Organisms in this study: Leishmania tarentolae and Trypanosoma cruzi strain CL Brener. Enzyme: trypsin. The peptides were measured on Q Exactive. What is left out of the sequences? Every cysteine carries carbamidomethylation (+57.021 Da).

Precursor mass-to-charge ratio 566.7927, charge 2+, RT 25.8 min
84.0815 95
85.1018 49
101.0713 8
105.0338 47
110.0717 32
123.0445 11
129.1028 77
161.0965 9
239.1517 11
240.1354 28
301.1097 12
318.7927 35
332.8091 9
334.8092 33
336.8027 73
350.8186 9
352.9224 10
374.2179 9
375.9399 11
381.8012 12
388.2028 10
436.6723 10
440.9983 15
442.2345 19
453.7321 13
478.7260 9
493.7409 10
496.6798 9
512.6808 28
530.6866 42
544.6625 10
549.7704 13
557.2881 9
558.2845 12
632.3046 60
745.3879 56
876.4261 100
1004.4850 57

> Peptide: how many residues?
Length: 9 residues.

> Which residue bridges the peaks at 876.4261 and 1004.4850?
Observed 128.0589, residue mass 128.0586, matched to glutamine (Q).

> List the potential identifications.
KQMIEEQAR (confidence 99%)

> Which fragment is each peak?
Imm-K-NH3	84.0815
Imm-Q	101.0713
b2-H2O	239.1517
b2-NH3	240.1354
y3	374.2179
b3	388.2028
y8-H2O^2	493.7409
precursor-NH3^2	558.2845
y5	632.3046
y6	745.3879
y7	876.4261
y8	1004.4850

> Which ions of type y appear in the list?
y3, y5, y6, y7 and y8.

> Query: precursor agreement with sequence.
Referenced to the computed m/z of 566.7926, the error is +0.2 ppm.

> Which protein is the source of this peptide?
Mitochondrial RNA binding complex 1 subunit (Tc00.1047053510519.70, Q4DEA9, Trypanosoma cruzi), residues 273 to 281 (shared; other genes: 1).